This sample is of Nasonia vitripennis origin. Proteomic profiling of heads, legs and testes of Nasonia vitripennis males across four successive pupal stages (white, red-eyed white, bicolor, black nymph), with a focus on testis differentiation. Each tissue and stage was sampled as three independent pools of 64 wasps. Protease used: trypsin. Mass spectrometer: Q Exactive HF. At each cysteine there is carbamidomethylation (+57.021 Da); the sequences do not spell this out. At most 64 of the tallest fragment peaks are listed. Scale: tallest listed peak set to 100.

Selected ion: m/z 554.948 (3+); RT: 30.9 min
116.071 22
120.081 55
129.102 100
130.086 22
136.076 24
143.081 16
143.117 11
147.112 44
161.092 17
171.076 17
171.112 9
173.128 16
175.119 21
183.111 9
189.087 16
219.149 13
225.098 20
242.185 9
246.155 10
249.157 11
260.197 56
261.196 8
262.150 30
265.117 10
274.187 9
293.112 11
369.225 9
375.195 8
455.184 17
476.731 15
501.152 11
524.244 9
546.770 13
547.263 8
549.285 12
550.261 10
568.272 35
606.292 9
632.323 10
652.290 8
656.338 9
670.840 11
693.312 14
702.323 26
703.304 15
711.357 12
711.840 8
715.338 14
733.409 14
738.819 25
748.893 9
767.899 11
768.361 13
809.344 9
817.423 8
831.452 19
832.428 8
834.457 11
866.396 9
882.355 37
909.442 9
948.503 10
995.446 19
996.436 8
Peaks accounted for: {"147.112": "y1 +K", "260.197": "y2 +L", "733.409": "y6", "834.457": "y7 +T", "948.503": "y8 +N", "225.098": "b2 +HS", "455.184": "b4 +TE", "568.272": "b5 +L", "715.338": "b6 +F", "702.323": "b12++", "129.102": "y1-H2O", "130.086": "y1-NH3", "242.185": "y2-H2O", "817.423": "y7-NH3", "711.357": "y12-NH3++", "550.261": "b5-H2O", "693.312": "b12-H2O++", "120.081": "imm F"}
Match: HSTELFNTTKEDLK (confidence 0.99)
Theoretical neutral mass: 1661.8261 Da
Cleavages seen: 8 of 13
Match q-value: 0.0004
Residues whose order the peaks leave open: H1-S2, T3-E4, T9-D12